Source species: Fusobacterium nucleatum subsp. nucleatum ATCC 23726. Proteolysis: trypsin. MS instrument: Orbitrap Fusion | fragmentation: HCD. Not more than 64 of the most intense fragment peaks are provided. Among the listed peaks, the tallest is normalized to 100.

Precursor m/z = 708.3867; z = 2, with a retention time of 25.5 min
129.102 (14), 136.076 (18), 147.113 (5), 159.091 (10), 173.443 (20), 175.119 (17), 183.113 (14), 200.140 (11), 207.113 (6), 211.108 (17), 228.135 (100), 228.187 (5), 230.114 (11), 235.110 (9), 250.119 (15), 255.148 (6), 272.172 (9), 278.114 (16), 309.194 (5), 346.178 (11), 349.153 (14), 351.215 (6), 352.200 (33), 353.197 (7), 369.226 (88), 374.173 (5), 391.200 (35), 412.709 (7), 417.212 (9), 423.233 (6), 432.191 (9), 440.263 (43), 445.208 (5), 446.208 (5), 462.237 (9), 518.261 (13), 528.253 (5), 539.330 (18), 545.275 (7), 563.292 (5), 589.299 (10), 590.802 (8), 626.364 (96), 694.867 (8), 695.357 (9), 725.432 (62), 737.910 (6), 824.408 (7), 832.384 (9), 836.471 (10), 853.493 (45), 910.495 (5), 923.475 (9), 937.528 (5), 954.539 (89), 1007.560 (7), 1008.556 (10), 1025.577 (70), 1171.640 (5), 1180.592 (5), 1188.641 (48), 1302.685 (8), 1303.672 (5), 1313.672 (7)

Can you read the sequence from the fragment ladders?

A neutral mass of 1414.759 Da follows from the precursor at m/z 708.3867 with charge 2+.

y ions in order from the C-terminus, measured from water plus a proton (19.018):
y1 175.119: +156.101 = R
y2 272.172: +97.053 = P
y3 369.226: +97.054 = P
y4 440.263: +71.037 = A
y5 539.330: +99.067 = V
y6 626.364: +87.034 = S
y7 725.432: +99.068 = V
y8 853.493: +128.061 = Q
y9 954.539: +101.046 = T
y10 1025.577: +71.038 = A
y11 1188.641: +163.064 = Y
y12 1302.685: +114.044 = N
Interval from the last y ion to the full peptide (MH+): 113.08 = L/I

b series, N-terminal residue first, counted from a proton (1.007):
b2 228.135: +227.128 = a gap that may be A + R, or L/I + N, or Q + V (this step gives no order)
b3 391.200: +163.065 = Y
b4 462.237: +71.037 = A

The peptide assignment is INYATQVSVAPPR, for which the calculated mass is 1414.757 Da. The mass differences alone cannot distinguish L from I.

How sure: 0.99
Labelled peaks:
mz,ion
136.076,Y immonium
175.119,y1
200.140,a2
207.113,YA-CO internal
211.108,b2-NH3
228.135,b2
230.114,TQ internal
235.110,YA internal
250.119,NY-CO internal
255.148,y2-NH3
272.172,y2
278.114,NY internal
349.153,NYA internal
351.215,y3-H2O
352.200,y3-NH3
369.226,y3
374.173,b3-NH3
391.200,b3
423.233,y4-NH3
440.263,y4
445.208,b4-NH3
462.237,b4
539.330,y5
545.275,b5-H2O
626.364,y6
725.432,y7
836.471,y8-NH3
853.493,y8
954.539,y9
1007.560,y10-H2O
1008.556,y10-NH3
1025.577,y10
1188.641,y11
1302.685,y12